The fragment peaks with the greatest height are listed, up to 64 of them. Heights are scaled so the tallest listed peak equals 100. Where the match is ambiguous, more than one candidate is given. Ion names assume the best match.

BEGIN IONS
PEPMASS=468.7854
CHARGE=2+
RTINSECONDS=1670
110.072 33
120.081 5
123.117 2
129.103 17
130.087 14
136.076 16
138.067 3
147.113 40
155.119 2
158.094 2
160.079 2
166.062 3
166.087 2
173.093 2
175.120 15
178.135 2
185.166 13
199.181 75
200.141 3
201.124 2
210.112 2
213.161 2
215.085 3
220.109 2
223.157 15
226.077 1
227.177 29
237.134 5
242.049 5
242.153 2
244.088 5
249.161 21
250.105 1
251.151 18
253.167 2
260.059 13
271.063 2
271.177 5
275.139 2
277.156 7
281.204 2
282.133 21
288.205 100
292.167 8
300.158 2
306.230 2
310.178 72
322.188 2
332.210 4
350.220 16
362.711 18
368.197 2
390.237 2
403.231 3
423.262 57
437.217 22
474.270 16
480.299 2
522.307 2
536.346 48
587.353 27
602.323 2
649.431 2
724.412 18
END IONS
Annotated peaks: {"175.120": "y1 +R", "288.205": "y2 +I", "403.231": "y3 +D", "474.270": "y4 +A", "587.353": "y5 +L", "724.412": "y6 +H", "362.711": "y6++", "213.161": "b2 +LV", "350.220": "b3 +H", "158.094": "y1-NH3", "271.177": "y2-NH3", "332.210": "b3-H2O", "185.166": "a2", "300.158": "int LAD", "322.188": "int HLA", "437.217": "int HLAD", "110.072": "imm(H)"}
Match: LVHLADIR
Conf.: 0.99
Mods: none
Mass error: +1.1 ppm
Share of listed intensity explained: 35%
Bonds covered: 6 of 7
Protein's organism: Drosophila melanogaster
Measured neutral mass: 935.556 Da
Residues the ladder does not order: L1-V2

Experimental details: The sample analysed here came from Drosophila melanogaster. Conditions of this sample: strain: Schneider 2 (S2) cells; material: cultured cells; medium: Sf-900II serum-free medium. Proteins were proteolysed with trypsin.